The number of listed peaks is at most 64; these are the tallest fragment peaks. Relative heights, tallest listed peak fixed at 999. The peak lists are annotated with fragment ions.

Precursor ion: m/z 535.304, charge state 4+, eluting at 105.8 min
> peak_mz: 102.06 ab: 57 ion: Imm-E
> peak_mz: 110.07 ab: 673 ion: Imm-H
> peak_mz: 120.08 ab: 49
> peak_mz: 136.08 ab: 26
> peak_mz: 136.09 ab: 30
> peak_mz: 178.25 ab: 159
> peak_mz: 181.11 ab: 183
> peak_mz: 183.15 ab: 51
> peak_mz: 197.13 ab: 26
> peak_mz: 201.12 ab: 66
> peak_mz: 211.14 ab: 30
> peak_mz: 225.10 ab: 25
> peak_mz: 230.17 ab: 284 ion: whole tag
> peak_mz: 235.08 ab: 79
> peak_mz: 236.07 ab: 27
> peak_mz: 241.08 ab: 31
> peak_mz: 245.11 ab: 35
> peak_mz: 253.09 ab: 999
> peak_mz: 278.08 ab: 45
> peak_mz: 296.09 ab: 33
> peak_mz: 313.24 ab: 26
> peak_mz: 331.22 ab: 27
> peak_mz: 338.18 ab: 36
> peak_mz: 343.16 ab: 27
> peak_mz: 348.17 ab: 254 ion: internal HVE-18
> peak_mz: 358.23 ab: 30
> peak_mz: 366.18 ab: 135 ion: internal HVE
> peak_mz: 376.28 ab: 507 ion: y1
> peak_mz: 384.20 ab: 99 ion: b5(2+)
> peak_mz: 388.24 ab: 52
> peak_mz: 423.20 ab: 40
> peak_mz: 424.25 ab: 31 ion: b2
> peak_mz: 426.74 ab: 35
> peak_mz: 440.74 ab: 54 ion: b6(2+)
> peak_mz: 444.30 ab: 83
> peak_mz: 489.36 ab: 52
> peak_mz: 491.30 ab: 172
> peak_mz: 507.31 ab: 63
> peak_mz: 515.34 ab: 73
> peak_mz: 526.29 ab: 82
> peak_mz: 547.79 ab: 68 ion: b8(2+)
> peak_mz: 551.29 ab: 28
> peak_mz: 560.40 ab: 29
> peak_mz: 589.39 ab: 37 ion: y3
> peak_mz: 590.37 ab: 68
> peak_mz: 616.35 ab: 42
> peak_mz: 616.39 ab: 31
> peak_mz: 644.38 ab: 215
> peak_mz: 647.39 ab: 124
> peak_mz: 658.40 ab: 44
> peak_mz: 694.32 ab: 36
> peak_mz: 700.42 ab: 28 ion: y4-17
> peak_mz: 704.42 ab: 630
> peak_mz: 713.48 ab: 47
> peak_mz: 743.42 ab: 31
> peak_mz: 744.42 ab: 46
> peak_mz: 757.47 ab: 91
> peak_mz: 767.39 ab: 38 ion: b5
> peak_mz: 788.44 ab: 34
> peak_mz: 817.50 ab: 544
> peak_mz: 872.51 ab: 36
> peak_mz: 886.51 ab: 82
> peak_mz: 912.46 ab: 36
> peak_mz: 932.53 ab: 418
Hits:
- [TMT6plex]-GHVEDIVDEVVQNVK[TMT6plex] - fairly high, 90%
Mods: a TMT 6/10/11-plex tag on the N-terminus and a TMT 6/10/11-plex tag on K15
Formula: C88[13C]8H158N22[15N]2O30
Calculated mass: 2137.1785 Da
Cleavages seen: 6 of 14
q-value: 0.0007
Taxon: Desulfitobacterium hafniense
Observed mass: 2137.187 Da
Residues the ladder does not order: G1-H2, V3-D5, V7-D8, E9-Q12, N13-V14

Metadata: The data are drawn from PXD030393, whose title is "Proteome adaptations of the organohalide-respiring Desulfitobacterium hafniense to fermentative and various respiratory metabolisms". Organism of origin: Desulfitobacterium hafniense DCB-2. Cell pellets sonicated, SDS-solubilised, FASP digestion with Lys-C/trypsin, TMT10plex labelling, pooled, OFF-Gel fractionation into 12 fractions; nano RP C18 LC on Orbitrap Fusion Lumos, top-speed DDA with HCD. Sample details: strain: DCB-2; material: cells; extract: OFF-Gel peptide fraction; fraction: 01. Proteins were digested with trypsin. Tandem mass spectra were obtained on Orbitrap Fusion Lumos by means of HCD fragmentation.